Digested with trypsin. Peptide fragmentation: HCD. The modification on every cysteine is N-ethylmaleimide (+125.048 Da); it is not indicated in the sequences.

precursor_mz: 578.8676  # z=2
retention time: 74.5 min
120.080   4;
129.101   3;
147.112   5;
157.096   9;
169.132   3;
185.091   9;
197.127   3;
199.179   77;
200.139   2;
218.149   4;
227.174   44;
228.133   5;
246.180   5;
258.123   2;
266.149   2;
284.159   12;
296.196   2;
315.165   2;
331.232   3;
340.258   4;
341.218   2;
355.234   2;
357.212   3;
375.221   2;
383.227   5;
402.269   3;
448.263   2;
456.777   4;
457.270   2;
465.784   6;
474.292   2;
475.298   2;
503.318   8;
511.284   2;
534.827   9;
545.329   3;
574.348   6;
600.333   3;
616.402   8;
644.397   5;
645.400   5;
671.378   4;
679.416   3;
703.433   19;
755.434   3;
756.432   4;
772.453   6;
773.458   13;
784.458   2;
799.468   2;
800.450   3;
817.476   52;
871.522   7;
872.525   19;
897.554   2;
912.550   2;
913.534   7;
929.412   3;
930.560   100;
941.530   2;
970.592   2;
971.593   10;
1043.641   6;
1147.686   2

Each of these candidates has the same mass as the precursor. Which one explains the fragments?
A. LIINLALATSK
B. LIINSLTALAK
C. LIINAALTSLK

Select B (LIINSLTALAK).

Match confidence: confident, 99%
Peak annotations: 129.101 is y1-H2O+, 147.112 is y1+, 199.179 is a2+, 200.139 is y2-H2O+, 218.149 is y2+, 227.174 is b2+, 228.133 is internal IN, 315.165 is internal INS, 331.232 is y3+, 340.258 is b3+, 341.218 is internal IIN, 357.212 is internal TALA, 402.269 is y4+, 456.777 is y9-H2O++, 457.270 is y9-NH3++, 465.784 is y9++, 503.318 is y5+, 616.402 is y6+, 703.433 is y7+, 799.468 is y8-H2O+, 800.450 is y8-NH3+, 817.476 is y8+, 912.550 is y9-H2O+, 913.534 is y9-NH3+, 930.560 is y9+, 1043.641 is y10+